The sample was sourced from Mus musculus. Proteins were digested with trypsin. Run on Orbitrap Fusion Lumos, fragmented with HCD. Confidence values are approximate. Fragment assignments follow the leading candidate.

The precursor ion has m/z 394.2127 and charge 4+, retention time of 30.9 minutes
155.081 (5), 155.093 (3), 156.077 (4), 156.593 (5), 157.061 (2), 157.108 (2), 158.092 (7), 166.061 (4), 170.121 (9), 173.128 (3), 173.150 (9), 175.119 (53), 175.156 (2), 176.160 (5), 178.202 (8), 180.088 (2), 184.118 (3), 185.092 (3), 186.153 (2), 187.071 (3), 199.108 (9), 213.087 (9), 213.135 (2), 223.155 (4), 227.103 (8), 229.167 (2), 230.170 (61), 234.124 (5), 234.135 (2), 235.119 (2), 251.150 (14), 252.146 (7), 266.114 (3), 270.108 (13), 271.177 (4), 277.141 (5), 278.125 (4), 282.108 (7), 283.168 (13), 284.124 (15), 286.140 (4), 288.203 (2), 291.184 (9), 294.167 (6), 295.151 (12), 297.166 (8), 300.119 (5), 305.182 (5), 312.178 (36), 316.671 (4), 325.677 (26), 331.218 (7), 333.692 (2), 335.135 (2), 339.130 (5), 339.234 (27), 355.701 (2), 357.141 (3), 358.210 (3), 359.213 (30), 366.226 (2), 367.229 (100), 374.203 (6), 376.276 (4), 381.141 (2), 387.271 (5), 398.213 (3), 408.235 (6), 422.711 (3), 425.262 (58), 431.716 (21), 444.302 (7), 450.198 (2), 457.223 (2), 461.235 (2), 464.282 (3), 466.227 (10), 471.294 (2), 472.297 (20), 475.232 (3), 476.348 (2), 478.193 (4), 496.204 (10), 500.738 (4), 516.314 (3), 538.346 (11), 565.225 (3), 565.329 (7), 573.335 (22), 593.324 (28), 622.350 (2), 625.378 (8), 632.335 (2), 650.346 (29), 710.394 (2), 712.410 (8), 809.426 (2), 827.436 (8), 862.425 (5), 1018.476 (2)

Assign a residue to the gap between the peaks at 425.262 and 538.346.
A residue mass of 113.084, that of leucine or isoleucine (L/I), matches the observed gap of 113.084.

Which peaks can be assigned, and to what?
mz,ion
175.119,y1+
312.178,y2+
156.593,y2++
425.262,y3+
213.135,y3++
538.346,y4+
625.378,y5+
712.410,y6+
827.436,y7+
367.229,b1+
184.118,b1++
464.282,b2+
593.324,b3+
297.166,b3++
650.346,b4+
325.677,b4++
374.203,b5++
862.425,b6+
431.716,b6++
475.232,b7++
157.108,y1-H2O+
158.092,y1-NH3+
294.167,y2-H2O+
295.151,y2-NH3+
408.235,y3-NH3+
809.426,y7-H2O+
632.335,b4-H2O+
316.671,b4-H2O++
422.711,b6-H2O++
466.227,b7-H2O++
1018.476,b8-H2O+
339.234,a1+
565.329,a3+
622.350,a4+
155.081,int GP
185.092,int PD-CO
187.071,int EG
199.108,int PE-CO
213.087,int PD
223.155,int LH-CO
227.103,int PE
251.150,int LH
266.114,int PEG-H2O
270.108,int GPD
282.108,int PDS-H2O
284.124,int PEG
300.119,int PDS
357.141,int GPDS
496.204,int PEGPD
230.170,whole tag

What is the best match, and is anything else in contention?
  [+229.1629]-HPEGPDSSILHR 99%

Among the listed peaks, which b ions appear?
b1, b2, b3, b4, b5, b6 and b7.

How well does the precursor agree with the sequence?
The m/z calculates to 394.2126, so the error is +0.3 ppm.

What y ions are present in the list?
y1, y2, y3, y4, y5, y6 and y7.

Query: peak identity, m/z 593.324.
At m/z 593.324: b3+, corresponding to the first 3 residues (HPE), charge 1+.